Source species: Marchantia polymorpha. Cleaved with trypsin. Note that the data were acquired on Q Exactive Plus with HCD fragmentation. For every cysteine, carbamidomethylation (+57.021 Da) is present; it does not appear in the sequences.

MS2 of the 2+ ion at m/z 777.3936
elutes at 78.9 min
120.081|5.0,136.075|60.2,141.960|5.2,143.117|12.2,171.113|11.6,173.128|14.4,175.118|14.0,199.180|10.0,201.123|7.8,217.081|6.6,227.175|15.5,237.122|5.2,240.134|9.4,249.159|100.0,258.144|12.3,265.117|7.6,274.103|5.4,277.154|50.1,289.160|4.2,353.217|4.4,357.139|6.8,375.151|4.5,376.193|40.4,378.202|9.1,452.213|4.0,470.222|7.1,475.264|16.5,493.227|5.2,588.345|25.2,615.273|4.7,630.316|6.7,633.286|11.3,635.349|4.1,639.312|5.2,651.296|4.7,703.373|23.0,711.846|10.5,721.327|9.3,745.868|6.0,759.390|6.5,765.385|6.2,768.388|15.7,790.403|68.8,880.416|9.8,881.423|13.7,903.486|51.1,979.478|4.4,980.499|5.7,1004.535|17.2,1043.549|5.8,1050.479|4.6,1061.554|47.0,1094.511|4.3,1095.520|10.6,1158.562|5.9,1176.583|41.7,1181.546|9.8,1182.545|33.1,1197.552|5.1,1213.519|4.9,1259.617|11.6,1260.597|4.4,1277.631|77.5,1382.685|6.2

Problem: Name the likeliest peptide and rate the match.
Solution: LYTDGTLSDLVSNR, high, 99%

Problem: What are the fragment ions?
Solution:
- imm. Y, 136.075
- int LS-CO, 173.128
- y1, 175.118
- int LS, 201.123
- int TD, 217.081
- int YT-CO, 237.122
- a2, 249.159
- int YT, 265.117
- int TDG, 274.103
- b2, 277.154
- y2, 289.160
- int TDGT, 375.151
- y3, 376.193
- b3, 378.202
- y4, 475.264
- b4, 493.227
- y5, 588.345
- y12-H2O(2+), 630.316
- b6-H2O, 633.286
- b6, 651.296
- y6, 703.373
- y13-H2O(2+), 711.846
- prec-H2O(2+), 768.388
- y7, 790.403
- y8, 903.486
- y9, 1004.535
- y10-H2O, 1043.549
- y10, 1061.554
- y11-H2O, 1158.562
- y11, 1176.583
- y12-H2O, 1259.617
- y12-NH3, 1260.597
- y12, 1277.631

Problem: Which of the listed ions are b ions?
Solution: b2, b3, b4 and b6.

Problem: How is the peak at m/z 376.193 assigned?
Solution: m/z 376.193 corresponds to y3, i.e. the last 3 residues (SNR), charge 1+.

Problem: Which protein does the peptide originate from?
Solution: Xylose isomerase (AXG93_4697s1180, A0A176VQA8), residues 432 to 445.